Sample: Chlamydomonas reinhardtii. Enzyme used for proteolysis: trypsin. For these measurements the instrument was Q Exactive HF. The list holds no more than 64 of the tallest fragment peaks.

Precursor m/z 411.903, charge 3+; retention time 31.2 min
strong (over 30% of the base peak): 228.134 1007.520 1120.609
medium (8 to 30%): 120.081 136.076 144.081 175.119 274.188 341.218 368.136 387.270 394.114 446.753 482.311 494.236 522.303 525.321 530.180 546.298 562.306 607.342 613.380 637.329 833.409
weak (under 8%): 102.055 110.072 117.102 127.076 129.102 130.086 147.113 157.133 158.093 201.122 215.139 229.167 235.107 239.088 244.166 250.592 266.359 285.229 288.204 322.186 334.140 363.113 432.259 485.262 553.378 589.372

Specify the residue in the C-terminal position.
Arginine, symbol R.

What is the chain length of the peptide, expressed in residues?
It contains 10 residues.

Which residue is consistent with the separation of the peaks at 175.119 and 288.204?
Observed difference: 113.085. Matching residue: leucine or isoleucine (L/I). Residue mass: 113.084.

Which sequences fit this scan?
LLDRVDAYIR
Est. probability: 99%
Alternatives: n/a

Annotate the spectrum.
175.119 is y(1) +R, 288.204 is y(2) +I, 522.303 is y(4) +AY, 637.329 is y(5) +D, 446.753 is y(7)^2 +RV, 1007.520 is y(8) +D, 1120.609 is y(9) +L, 158.093 is y(1)-NH3, 235.107 is internal AY, 136.076 is immonium Y

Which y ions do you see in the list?
y1, y2, y4, y5, y7, y8 and y9.